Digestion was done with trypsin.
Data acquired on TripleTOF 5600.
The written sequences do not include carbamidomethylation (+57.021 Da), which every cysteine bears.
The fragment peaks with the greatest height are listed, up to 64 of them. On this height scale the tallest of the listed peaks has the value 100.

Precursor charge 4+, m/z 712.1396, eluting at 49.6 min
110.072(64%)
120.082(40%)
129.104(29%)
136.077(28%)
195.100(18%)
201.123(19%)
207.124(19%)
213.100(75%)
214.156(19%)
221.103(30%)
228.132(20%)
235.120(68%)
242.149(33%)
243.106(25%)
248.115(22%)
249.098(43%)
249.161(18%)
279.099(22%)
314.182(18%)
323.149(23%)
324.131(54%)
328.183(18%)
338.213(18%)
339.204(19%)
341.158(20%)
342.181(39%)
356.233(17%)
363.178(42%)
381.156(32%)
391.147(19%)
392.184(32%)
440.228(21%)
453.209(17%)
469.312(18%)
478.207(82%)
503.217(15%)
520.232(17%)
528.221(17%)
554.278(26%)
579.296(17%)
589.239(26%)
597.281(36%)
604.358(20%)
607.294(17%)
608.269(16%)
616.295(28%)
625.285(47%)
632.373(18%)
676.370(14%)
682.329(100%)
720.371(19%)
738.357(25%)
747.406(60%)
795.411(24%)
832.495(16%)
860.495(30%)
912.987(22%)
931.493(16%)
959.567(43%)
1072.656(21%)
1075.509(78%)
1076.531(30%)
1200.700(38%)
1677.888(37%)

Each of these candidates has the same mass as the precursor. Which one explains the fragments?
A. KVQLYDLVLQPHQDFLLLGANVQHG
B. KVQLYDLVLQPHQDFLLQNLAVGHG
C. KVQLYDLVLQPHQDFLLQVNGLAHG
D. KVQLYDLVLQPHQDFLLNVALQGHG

A, KVQLYDLVLQPHQDFLLLGANVQHG. Matched b and y ions by option: 16 for A, 13 for B, 12 for C and 12 for D.

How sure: 0.99
Matched peaks: [(213.100, "y2"), (341.158, "y3"), (440.228, "y4"), (554.278, "y5"), (682.329, "y7"), (795.411, "y8"), (356.233, "b3"), (469.312, "b4"), (632.373, "b5"), (747.406, "b6"), (860.495, "b7"), (959.567, "b8"), (1072.656, "b9"), (1200.700, "b10"), (1677.888, "b14"), (912.987, "b15++"), (323.149, "y3-H2O"), (324.131, "y3-NH3"), (608.269, "y6-NH3"), (338.213, "b3-H2O"), (339.204, "b3-NH3"), (832.495, "a7"), (207.124, "internal-PH-CO"), (214.156, "internal-QL-CO"), (235.120, "internal-PH"), (242.149, "internal-QL"), (279.099, "internal-YD"), (363.178, "internal-QPH"), (392.184, "internal-LYD"), (478.207, "internal-PHQD"), (528.221, "internal-HQDF"), (738.357, "internal-PHQDFL"), (110.072, "immonium H"), (120.082, "immonium F"), (136.077, "immonium Y")]